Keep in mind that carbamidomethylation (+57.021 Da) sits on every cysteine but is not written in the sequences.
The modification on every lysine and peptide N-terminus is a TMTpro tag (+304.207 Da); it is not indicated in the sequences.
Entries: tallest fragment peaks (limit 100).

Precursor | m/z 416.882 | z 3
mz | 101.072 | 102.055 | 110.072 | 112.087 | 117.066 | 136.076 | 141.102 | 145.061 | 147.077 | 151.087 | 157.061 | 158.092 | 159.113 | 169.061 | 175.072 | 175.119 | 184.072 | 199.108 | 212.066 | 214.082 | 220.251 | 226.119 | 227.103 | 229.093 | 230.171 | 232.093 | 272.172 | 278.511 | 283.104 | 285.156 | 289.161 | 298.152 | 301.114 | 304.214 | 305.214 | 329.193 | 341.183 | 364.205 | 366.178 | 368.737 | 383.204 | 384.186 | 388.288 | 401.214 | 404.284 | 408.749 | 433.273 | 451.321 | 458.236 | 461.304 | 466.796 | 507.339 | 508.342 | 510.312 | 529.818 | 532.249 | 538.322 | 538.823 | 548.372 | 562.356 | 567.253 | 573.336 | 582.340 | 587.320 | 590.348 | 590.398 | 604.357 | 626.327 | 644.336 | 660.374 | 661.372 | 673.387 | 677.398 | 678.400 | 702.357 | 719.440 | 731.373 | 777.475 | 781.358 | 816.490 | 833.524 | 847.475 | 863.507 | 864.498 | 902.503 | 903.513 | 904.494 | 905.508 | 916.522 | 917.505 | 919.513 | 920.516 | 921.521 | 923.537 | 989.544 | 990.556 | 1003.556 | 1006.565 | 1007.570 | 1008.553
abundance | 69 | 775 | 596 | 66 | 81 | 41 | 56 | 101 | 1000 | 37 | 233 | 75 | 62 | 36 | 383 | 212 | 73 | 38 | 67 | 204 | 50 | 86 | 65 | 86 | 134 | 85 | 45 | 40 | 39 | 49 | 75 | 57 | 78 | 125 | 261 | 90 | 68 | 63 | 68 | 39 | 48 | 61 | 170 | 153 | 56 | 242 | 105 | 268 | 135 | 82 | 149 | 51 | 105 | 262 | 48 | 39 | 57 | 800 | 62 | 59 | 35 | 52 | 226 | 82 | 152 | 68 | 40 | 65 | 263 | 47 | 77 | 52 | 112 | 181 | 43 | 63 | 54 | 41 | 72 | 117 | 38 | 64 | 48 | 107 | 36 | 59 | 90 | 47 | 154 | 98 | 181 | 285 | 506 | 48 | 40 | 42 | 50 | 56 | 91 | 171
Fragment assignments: imm(E) at 102.055, imm(H) at 110.072, tag ion at 305.214, y1 at 175.119, b3 at 590.348, y4-CH4SO at 458.236, y3-CH4SO at 329.193, b2 at 461.304, y1-NH3 at 158.092, y7-CH4SO at 781.358, imm(R-NH3) at 112.087, b4++ at 364.205, a3 at 562.356, b1 at 404.284
Peptide matches: {"VGEHEAM[+15.9949]R": "90%"}
Chemical formula: C45[13C]7H86N14[15N]2O17S
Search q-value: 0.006
Measured neutral mass: 1247.624 Da
Order not shown by the fragments: E5-M7

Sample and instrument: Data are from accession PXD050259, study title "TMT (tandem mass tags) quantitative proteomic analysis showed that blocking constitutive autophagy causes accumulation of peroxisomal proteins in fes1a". The sample was prepared from Arabidopsis thaliana. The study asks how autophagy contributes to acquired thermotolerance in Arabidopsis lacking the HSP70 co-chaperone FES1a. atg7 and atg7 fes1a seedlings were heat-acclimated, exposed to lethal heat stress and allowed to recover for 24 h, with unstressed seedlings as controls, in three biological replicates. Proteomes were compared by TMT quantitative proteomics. The sample: material: seedlings; medium: MS solid medium. The protein sample was treated with trypsin for digestion. Fragmentation: HCD; instrument: Q Exactive HF.